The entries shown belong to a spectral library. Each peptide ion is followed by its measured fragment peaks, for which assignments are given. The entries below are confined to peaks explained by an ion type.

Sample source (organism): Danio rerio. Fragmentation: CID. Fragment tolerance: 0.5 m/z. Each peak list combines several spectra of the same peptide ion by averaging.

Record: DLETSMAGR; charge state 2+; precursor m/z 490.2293
201.00 211 a2
229.00 184 b2
232.00 88 y2
303.20 177 y3
340.20 29 b3-H2O
358.20 137 b3
359.20 30 b3 13C
434.20 168 y4
435.20 42 y4 13C
441.20 33 b4-H2O
459.20 156 b4
460.20 37 b4 13C
481.20 999 prec-H2O²⁺
521.40 191 y5
528.20 86 b5-H2O
529.20 25 b5-H2O 13C
546.20 73 b5
547.20 28 b5 13C
622.40 422 y6
623.40 118 y6 13C
677.40 65 b6
730.40 30 b7-H2O
733.40 54 y7-H2O
748.40 71 b7
749.40 29 b7 13C
751.40 426 y7
752.40 150 y7 13C
805.40 20 b8
Estimated confidence: 0.99